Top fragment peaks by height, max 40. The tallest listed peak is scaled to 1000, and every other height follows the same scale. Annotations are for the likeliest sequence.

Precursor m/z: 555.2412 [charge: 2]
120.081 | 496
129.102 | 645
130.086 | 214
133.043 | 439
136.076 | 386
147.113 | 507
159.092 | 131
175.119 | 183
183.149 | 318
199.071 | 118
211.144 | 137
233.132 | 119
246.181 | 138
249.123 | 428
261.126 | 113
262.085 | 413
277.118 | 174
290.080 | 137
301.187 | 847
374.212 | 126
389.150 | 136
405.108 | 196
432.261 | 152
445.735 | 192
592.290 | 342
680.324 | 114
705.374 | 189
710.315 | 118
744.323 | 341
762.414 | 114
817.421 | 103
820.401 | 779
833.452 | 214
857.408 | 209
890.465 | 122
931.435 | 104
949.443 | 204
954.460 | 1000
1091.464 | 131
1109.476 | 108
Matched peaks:
  820.401 y6
  129.102 y1-H2O
  147.113 y1
  133.043 a1
  262.085 a2
  592.290 y4
  130.086 y1-NH3
  949.443 y7
  405.108 b3
  705.374 y5
  432.261 y3
  246.181 y2
  290.080 b2
  389.150 internal DIC[Carbamidomethyl]
  159.092 imm. W
  1109.476 prec
  931.435 y7-H2O
Candidates:
1) C[Carbamidomethyl]EDIC[Carbamidomethyl]WVK | confident
Mods: carbamidomethylation on C1 and carbamidomethylation on C5
Elemental formula: C47H72N12O15S2
Mass error: -0.3 ppm
Explained intensity: 44%
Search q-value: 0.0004
Observed mass: 1108.468 Da

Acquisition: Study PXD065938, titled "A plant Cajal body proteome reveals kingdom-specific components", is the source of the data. Source organism: Nicotiana benthamiana. Sample details: material: leaf nuclear fractions and isolated Cajal bodies; extract: fluorescence-activated sorted nuclei and particles, crosslink reversed; method: label-free, Orbitrap Exploris 480, top20 HCD; pooled peak list. Protease used: trypsin. Fragments with a clear isotope pattern were recalculated as singly charged ions.